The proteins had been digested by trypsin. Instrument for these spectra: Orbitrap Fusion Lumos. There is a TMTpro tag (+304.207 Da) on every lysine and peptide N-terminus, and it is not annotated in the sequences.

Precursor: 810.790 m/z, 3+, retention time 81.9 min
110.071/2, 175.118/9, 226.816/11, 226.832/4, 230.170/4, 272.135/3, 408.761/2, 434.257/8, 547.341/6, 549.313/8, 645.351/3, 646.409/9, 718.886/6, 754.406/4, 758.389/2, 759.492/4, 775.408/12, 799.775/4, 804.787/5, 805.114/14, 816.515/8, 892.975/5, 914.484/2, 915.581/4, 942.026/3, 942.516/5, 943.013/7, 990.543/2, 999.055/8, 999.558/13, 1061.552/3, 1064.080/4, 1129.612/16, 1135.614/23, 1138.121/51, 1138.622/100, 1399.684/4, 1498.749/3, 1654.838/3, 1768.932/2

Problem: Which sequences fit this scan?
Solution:
#1 ELVLGVVSHNFRPEFINR, probability 0.99

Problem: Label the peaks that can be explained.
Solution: y1 at 175.118, y4 at 549.313, y6 at 775.408, y12++ at 758.389, y15++ at 892.975, y16++ at 942.516, y17++ at 999.055, b1 at 434.257, b2 at 547.341, b3 at 646.409, b4 at 759.492, b5 at 816.515, b6 at 915.581, y2-NH3 at 272.135, y7-NH3 at 914.484, y8-NH3 at 1061.552, y11-NH3 at 1399.684, y12-NH3 at 1498.749, y14-NH3 at 1654.838, y17-NH3++ at 990.543, prec-H2O+++ at 804.787, prec-NH3+++ at 805.114, immonium H at 110.071, y16++ 13C at 943.013, y17++ 13C at 999.558

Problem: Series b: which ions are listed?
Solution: b1, b2, b3, b4, b5 and b6.

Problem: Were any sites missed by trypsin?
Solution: None present.